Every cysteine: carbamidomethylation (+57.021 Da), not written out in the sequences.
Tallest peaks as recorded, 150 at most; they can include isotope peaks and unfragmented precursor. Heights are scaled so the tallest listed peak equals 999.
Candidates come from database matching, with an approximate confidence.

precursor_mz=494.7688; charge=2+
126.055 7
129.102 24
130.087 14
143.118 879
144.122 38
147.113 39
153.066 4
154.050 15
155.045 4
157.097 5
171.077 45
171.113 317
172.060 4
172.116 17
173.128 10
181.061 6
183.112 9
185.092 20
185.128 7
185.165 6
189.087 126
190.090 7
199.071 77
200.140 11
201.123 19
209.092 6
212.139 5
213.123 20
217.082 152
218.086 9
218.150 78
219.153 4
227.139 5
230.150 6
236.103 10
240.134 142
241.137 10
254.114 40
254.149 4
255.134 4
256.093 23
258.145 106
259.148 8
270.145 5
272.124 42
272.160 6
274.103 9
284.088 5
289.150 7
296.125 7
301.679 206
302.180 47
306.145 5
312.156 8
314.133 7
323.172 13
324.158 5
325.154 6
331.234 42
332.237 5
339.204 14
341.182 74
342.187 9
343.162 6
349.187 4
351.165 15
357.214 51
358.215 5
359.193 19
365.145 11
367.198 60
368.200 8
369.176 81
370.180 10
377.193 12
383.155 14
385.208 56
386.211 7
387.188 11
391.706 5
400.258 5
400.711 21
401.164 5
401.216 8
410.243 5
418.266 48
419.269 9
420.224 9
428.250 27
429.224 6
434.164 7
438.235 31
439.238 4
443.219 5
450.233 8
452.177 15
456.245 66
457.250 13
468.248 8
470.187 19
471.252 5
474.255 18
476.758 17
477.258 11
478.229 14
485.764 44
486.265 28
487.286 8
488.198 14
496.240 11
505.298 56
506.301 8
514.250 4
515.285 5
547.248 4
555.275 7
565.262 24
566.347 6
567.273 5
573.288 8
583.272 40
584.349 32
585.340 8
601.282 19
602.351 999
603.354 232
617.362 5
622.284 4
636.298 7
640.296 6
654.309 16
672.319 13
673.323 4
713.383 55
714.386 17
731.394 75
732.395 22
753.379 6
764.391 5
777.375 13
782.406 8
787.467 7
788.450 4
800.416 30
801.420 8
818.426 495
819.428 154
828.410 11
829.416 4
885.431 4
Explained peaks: 147.113 y1 +K | 218.150 y2 +A | 331.234 y3 +I | 418.266 y4 +S | 505.298 y5 +S | 602.351 y6 +P | 301.679 y6^2+ | 731.394 y7 +E | 818.426 y8 +S | 171.113 b2 +GL | 258.145 b3 +S | 387.188 b4 +E | 129.102 y1-18 | 130.087 y1-17 | 200.140 y2-18 | 201.123 y2-17 | 400.258 y4-18 | 487.286 y5-18 | 713.383 y7-18 | 800.416 y8-18 | 400.711 y8-18^2+ | 240.134 b3-18 | 369.176 b4-18 | 640.296 b7-18 | 753.379 b8-18 | 143.118 a2 | 230.150 a3 | 359.193 a4 | 485.764 prec-18^2+ | 157.097 PS-28 internal | 185.092 PS internal | 185.128 IA internal | 189.087 SE-28 internal | 199.071 SE-18 internal | 217.082 SE internal | 254.114 PSS-18 internal | 254.149 SIA-18 internal | 272.124 PSS internal | 272.160 SIA internal | 296.125 SEP-18 internal | 314.133 SEP internal | 385.208 PSSI internal | 401.164 SEPS internal | 456.245 PSSIA internal | 144.122 a2 isotope | 172.116 b2 isotope | 190.090 SE-28 internal isotope | 218.086 SE internal isotope | 219.153 y2 isotope | 241.137 b3-18 isotope | 259.148 b3 isotope | 302.180 y6^2+ isotope | 332.237 y3 isotope | 370.180 b4-18 isotope | 386.211 PSSI internal isotope | 401.216 y8-18^2+ isotope | 419.269 y4 isotope | 457.250 PSSIA internal isotope | 486.265 prec-18^2+ isotope | 506.301 y5 isotope | 603.354 y6 isotope | 714.386 y7-18 isotope | 732.395 y7 isotope | 801.420 y8-18 isotope | 819.428 y8 isotope
Ranking:
  GLSEPSSIAK [99%]
PTMs: none
Molecular formula: C42H73N11O16
Intensity explained: 83%
Neutral mass: 987.523 Da

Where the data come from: Sample details: run type: standard. Tandem mass spectra were obtained by HCD. Sample: chemically synthesised peptides.